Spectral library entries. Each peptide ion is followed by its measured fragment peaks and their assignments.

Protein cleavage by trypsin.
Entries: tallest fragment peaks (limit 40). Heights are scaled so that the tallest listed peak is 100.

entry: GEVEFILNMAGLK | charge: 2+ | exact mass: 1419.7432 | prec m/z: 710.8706
│ m/z │ Int. [%] │ Annotation │
│ 147.112 │ 9 │ y1+ │
│ 187.069 │ 39 │ b2+ │
│ 187.078 │ 12 │  │
│ 201.125 │ 14 │  │
│ 229.115 │ 19 │ internal EV │
│ 229.128 │ 8 │  │
│ 258.142 │ 12 │ a3+ │
│ 277.115 │ 11 │ internal EF │
│ 286.138 │ 22 │ b3+ │
│ 317.216 │ 31 │ y3+ │
│ 319.139 │ 14 │  │
│ 334.137 │ 11 │  │
│ 376.193 │ 14 │  │
│ 387.195 │ 9 │  │
│ 388.252 │ 22 │ y4+ │
│ 391.032 │ 12 │  │
│ 415.171 │ 15 │  │
│ 416.193 │ 9 │  │
│ 487.222 │ 9 │  │
│ 517.222 │ 10 │  │
│ 519.281 │ 19 │  │
│ 519.310 │ 14 │  │
│ 551.314 │ 9 │  │
│ 562.250 │ 21 │ b5+ │
│ 633.328 │ 38 │ y6+ │
│ 633.354 │ 9 │  │
│ 634.351 │ 9 │  │
│ 675.318 │ 15 │ b6+ │
│ 746.419 │ 100 │ y7+ │
│ 746.456 │ 18 │  │
│ 859.480 │ 14 │  │
│ 859.510 │ 54 │ y8+ │
│ 1006.562 │ 62 │ y9+ │
│ 1006.595 │ 34 │  │
│ 1007.580 │ 17 │  │
│ 1117.630 │ 10 │  │
│ 1135.595 │ 45 │  │
│ 1135.632 │ 27 │ y10+ │
│ 1246.593 │ 10 │  │
│ 1715.877 │ 10 │  │
//
Probability correct: 0.99

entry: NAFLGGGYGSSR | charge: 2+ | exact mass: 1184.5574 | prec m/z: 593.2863
│ m/z │ Int. [%] │ Annotation │
│ 86.096 │ 14 │ imm(L/I) │
│ 87.055 │ 4 │ a1+ │
│ 88.039 │ 5 │  │
│ 98.024 │ 1 │  │
│ 99.056 │ 1 │  │
│ 103.054 │ 1 │  │
│ 113.071 │ 2 │  │
│ 120.081 │ 100 │ imm(F) │
│ 141.066 │ 8 │  │
│ 143.117 │ 1 │  │
│ 158.092 │ 39 │ a2+ │
│ 175.119 │ 4 │ y1+ │
│ 186.087 │ 32 │ b2+ │
│ 191.118 │ 2 │ internal AF-CO │
│ 219.112 │ 2 │ internal AF │
│ 229.098 │ 1 │  │
│ 233.165 │ 15 │ internal FL-CO │
│ 261.158 │ 1 │ internal FL │
│ 270.112 │ 1 │  │
│ 274.119 │ 7 │  │
│ 288.133 │ 2 │  │
│ 298.688 │ 1 │  │
│ 305.161 │ 2 │ a3+ │
│ 314.189 │ 1 │  │
│ 315.145 │ 7 │ b3-H2O+ │
│ 316.126 │ 8 │ b3-NH3+ │
│ 333.155 │ 53 │ b3+ │
│ 333.196 │ 2 │  │
│ 345.155 │ 1 │  │
│ 349.179 │ 1 │ y3+ │
│ 406.204 │ 5 │ y4+ │
│ 569.264 │ 2 │ y5+ │
│ 626.288 │ 5 │ y6+ │
│ 683.308 │ 13 │ y7+ │
│ 740.331 │ 87 │ y8+ │
│ 835.402 │ 2 │ y9-H2O+ │
│ 853.416 │ 44 │ y9+ │
│ 1000.485 │ 16 │ y10+ │
│ 1082.492 │ 1 │  │
//
Probability correct: 0.99

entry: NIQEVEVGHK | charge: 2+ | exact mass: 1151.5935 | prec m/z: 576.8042
│ m/z │ Int. [%] │ Annotation │
│ 84.045 │ 8 │ imm(E-H2O) │
│ 84.081 │ 5 │ imm(K-NH3) │
│ 86.096 │ 44 │ imm(L/I) │
│ 87.055 │ 2 │ a1+ │
│ 88.039 │ 14 │  │
│ 92.432 │ 4 │  │
│ 101.071 │ 15 │ imm(Q) │
│ 110.071 │ 10 │ imm(H) │
│ 114.091 │ 2 │  │
│ 129.102 │ 5 │ y1-H2O+ │
│ 130.086 │ 2 │ y1-NH3+ │
│ 141.102 │ 6 │  │
│ 147.113 │ 7 │ y1+ │
│ 155.118 │ 13 │  │
│ 167.093 │ 2 │ internal GH-CO │
│ 183.113 │ 12 │  │
│ 195.088 │ 3 │ internal GH │
│ 200.139 │ 100 │ a2+ │
│ 228.134 │ 16 │ b2+ │
│ 242.150 │ 2 │ internal IQ │
│ 245.161 │ 2 │  │
│ 258.108 │ 4 │ internal QE │
│ 266.160 │ 2 │ y2-H2O+ │
│ 284.172 │ 9 │ y2+ │
│ 322.139 │ 2 │  │
│ 339.165 │ 2 │ b3-NH3+ │
│ 340.152 │ 2 │  │
│ 341.193 │ 12 │ y3+ │
│ 356.192 │ 5 │ b3+ │
│ 440.263 │ 10 │ y4+ │
│ 551.289 │ 4 │ y5-H2O+ │
│ 569.300 │ 5 │ y5+ │
│ 668.374 │ 10 │ y6+ │
│ 779.392 │ 6 │  │
│ 797.413 │ 13 │ y7+ │
│ 907.452 │ 6 │  │
│ 908.450 │ 17 │ y8-NH3+ │
│ 925.478 │ 16 │ y8+ │
│ 926.470 │ 7 │  │
│ 1048.533 │ 2 │  │
//
Probability correct: 0.99